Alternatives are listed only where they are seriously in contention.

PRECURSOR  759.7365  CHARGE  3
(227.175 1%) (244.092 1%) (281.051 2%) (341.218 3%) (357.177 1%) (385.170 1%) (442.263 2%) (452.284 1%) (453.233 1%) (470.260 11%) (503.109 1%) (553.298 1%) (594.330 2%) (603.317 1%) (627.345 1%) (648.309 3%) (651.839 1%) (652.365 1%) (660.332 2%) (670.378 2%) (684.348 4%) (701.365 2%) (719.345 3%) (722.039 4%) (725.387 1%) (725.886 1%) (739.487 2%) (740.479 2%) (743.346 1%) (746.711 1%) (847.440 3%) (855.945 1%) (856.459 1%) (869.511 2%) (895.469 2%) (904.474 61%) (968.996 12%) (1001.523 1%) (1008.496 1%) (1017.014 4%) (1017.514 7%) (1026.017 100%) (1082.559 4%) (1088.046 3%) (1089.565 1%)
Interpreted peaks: 227.175 is b2, 244.092 is NE internal, 341.218 is b3, 357.177 is INE internal, 442.263 is a4, 453.233 is b4-NH3, 470.260 is b4, 684.348 is y19^3, 722.039 is y20^3, 725.387 is y13-H2O^2, 725.886 is y13-H2O^2+i, 847.440 is y16-NH3^2, 855.945 is y16^2, 895.469 is y17-H2O^2, 904.474 is y17^2, 968.996 is y18^2, 1001.523 is b19^2, 1017.014 is y19-H2O^2, 1017.514 is y19-H2O^2+i, 1026.017 is y19^2, 1082.559 is y20^2
Candidates, best first:
  IINEPTAASLAYGLDSKKEEK (prob. 90%)
Elemental formula: C100H165N25O35
Mass error: -1.0 ppm
Observed mass: 2276.188 Da

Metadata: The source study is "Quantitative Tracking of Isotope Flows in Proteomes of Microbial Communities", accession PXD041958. Sample details: organism: acid mine drainage microbial community; material: biofilm; time: time point 0; setting: laboratory bioreactor, 40 °C, aerobic. Digestion of the proteins employed trypsin. Precursors were fragmented using CID; instrument: LTQ Orbitrap Velos.